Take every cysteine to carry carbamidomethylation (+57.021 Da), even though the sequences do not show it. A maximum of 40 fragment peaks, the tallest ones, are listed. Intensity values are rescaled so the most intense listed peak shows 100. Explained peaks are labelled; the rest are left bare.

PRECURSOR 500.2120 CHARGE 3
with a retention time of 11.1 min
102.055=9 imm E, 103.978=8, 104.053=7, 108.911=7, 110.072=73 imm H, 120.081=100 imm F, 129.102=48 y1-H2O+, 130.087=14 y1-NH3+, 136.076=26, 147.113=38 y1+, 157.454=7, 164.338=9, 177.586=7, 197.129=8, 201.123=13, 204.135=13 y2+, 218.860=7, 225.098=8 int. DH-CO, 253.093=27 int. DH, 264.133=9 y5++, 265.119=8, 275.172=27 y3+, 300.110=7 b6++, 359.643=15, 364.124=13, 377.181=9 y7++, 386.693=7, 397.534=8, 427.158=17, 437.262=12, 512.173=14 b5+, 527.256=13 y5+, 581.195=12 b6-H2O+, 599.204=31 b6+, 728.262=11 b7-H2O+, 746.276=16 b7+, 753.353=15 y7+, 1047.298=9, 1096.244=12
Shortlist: {"SDDHGSFPEDHAGK": 0.99}
Modifications: none; Chemical formula: C62H87N19O25; Monoisotopic mass: 1497.6120 Da; Precursor error: +1.4 ppm; Matched intensity: 72%; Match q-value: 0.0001; Source protein: Rho GTPase-activating protein 32 (Arhgap32, Q811P8); Position in protein: 1179-1192

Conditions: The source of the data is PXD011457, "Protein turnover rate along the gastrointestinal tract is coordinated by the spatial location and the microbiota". Organism of origin: Mus musculus. Sample details: fraction: SAX fraction pH 3. The enzyme used for digestion was trypsin. For these spectra the fragmentation method was HCD.